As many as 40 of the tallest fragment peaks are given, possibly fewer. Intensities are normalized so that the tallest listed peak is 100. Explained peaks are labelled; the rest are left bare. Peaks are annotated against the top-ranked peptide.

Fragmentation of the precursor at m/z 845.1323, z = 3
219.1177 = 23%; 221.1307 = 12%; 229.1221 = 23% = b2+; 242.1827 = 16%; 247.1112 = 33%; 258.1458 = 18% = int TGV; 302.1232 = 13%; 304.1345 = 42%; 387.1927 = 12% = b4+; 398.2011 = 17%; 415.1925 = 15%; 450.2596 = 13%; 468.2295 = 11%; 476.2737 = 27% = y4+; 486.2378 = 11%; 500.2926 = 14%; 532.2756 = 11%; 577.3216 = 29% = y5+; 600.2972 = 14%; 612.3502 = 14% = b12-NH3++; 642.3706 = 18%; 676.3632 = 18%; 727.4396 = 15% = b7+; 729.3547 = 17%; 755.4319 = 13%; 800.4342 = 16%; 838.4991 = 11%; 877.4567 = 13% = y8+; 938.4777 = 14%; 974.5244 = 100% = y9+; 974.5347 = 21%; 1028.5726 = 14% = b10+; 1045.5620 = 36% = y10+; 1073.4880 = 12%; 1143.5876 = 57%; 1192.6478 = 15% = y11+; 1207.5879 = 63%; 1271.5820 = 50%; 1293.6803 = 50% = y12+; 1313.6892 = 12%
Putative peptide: VETGVLKPGM(ox)IVTFAPSNVTTEVK (90%)
Mods: oxidation on M10
Monoisotopic mass: 2532.3509 Da
Precursor error: +9.5 ppm
Explained intensity: 39%
Backbone bonds with an ion: 11 of 23
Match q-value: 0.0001
Stretches of unproven order: V1-E2, T3-G4, V5-K7, P8-M10, I11-V12, S17-V19, T21-K24

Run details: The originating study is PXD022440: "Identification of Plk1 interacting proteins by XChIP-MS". Derived from Xenopus laevis. Recorded for this sample: material: chromatin immunoprecipitate from sperm nuclei replicated in egg extract; extract: formaldehyde cross-linked chromatin immunoprecipitation, in-gel tryptic digest. Protease for the digest: trypsin. Tandem mass spectra were obtained on TripleTOF 4600.